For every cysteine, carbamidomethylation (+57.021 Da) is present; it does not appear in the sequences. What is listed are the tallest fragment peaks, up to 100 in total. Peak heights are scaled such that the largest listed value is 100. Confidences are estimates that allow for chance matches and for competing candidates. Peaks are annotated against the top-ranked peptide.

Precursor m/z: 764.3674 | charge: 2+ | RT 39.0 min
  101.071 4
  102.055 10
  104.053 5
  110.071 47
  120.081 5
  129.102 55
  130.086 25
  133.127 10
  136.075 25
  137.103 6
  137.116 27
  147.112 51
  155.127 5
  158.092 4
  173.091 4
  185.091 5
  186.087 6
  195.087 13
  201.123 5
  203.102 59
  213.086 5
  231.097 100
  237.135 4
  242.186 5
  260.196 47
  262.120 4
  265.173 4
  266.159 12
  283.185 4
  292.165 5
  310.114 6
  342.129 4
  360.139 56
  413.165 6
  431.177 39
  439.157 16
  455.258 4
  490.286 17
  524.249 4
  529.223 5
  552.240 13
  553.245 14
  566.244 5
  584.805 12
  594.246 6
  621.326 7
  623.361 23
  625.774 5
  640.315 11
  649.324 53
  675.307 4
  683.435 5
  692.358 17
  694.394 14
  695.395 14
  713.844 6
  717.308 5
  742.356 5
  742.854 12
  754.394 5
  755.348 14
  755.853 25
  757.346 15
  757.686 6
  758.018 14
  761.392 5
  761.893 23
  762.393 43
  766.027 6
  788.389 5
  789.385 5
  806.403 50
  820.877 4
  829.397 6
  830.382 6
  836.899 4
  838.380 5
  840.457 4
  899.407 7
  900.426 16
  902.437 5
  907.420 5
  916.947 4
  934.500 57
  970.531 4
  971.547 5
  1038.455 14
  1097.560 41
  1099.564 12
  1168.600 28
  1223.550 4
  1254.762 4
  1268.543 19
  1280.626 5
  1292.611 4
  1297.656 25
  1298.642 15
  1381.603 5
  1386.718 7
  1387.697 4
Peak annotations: 147.11: y1; 260.20: y2; 490.29: y4; 621.33: y5; 692.36: y6; 806.40: y7; 934.50: y8; 1097.56: y9; 1168.60: y10; 584.81: y10²⁺; 1297.66: y11; 649.32: y11²⁺; 713.84: y12²⁺; 231.10: b2; 360.14: b3; 431.18: b4; 594.25: b5; 907.42: b8; 1038.46: b9; 1268.54: b11; 129.10: y1-H2O; 130.09: y1-NH3; 242.19: y2-H2O; 788.39: y7-H2O; 789.39: y7-NH3; 1280.63: y11-NH3; 640.32: y11-H2O²⁺; 213.09: b2-H2O; 342.13: b3-H2O; 413.17: b4-H2O; 625.77: b11-H2O²⁺; 203.10: a2; 566.24: a5; 755.85: parent-NH3²⁺; 158.09: internal-NA-CO; 186.09: internal-NA; 292.17: internal-YK; 102.06: immonium E; 104.05: immonium M; 136.08: immonium Y
Best hit: TEEAYKNAMTELK
Chance of being right: 99%
PTMs: none; Molecular formula: C65H106N16O24S; Calculated mass: 1526.7287 Da; Precursor mass error: -5.5 ppm; Explained intensity: 62%; Cleavages seen: 11 of 12; Source protein: Ceramide transfer protein (CERT1, Q9Y5P4); Species: Homo sapiens; Order not shown by the fragments: T10-E11

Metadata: Taxon: Homo sapiens. Experimental condition: extract: whole proteome; method: triplex SILAC (light/medium/heavy), basic reversed-phase fractionation, Q Exactive; silac mix: light lenalidomide 1 uM, medium lenalidomide 10 uM, heavy DMSO; fraction: 16. Digestion: trypsin. Note that fragmentation was by HCD.